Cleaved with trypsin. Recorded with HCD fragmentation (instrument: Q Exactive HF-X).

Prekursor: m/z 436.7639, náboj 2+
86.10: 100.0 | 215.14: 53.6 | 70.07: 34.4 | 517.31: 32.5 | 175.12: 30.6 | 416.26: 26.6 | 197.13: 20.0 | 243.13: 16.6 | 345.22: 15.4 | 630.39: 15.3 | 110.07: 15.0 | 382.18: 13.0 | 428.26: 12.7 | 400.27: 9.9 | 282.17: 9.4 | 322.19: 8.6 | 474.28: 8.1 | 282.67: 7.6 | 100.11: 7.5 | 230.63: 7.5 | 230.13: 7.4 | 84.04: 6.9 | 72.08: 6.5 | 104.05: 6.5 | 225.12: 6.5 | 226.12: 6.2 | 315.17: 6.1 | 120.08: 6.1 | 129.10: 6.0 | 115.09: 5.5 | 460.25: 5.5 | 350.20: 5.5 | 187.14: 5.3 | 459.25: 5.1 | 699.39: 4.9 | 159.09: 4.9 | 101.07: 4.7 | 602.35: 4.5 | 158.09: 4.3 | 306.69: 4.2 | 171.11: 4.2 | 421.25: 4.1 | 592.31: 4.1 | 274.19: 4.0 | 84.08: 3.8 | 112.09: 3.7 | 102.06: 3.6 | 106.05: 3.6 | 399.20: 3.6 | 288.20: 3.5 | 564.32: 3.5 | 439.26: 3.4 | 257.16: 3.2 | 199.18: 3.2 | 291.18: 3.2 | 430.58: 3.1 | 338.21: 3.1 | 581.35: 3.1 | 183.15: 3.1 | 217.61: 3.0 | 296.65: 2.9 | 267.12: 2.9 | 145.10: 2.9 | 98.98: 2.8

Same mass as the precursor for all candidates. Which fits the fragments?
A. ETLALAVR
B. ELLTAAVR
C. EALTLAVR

(B)
Count of matched b and y ions: 3 for A, 7 for B and 3 for C.

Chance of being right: 99%
Assignments:
175.12 → y1
274.19 → y2
345.22 → y3
416.26 → y4
517.31 → y5
630.39 → y6
243.13 → b2
158.09 → y1-NH3
257.16 → y2-NH3
306.69 → y6-H2O^2
225.12 → b2-H2O
338.21 → b3-H2O
439.26 → b4-H2O
102.06 → a1
215.14 → a2
171.11 → AV internal
72.08 → immonium V
84.04 → immonium E-H2O
86.10 → immonium L/I
112.09 → immonium R-NH3